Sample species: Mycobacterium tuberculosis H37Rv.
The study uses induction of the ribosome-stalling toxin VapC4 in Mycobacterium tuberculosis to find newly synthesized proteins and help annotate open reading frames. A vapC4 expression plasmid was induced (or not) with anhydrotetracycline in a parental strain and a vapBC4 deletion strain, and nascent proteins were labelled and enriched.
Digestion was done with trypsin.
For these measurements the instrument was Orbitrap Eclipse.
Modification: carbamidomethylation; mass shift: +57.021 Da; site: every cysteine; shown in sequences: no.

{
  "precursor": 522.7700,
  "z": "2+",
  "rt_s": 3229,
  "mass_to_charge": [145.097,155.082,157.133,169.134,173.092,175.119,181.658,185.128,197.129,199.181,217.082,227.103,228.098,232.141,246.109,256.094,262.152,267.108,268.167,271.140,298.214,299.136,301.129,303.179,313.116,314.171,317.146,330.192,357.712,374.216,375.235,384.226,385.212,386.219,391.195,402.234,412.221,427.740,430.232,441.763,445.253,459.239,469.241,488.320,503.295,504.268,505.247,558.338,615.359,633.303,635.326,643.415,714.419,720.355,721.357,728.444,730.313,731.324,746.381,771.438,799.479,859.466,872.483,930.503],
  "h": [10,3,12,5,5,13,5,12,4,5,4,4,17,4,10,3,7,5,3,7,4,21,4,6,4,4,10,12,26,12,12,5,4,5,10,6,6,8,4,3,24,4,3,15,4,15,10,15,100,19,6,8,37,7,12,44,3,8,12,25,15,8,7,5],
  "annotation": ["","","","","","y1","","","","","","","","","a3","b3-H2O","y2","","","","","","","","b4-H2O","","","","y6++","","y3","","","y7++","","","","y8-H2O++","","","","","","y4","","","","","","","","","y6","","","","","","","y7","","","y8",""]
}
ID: GDTGPELLSR, 99%
Mods: none
Elemental formula: C43H73N13O17
Precursor mass error: +0.7 ppm
Intensity explained: 24%
Backbone bonds with an ion: 7 of 9
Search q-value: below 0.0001
Looks chimeric with: SGTALGLAAAGR, charge 2, m/z 522.79; its peaks: y2 232.14, y3 303.18, b4 317.15, y4 374.22, b5 430.23, y5 445.25, y6 558.34, y7 615.36, y8 728.44, y9 799.48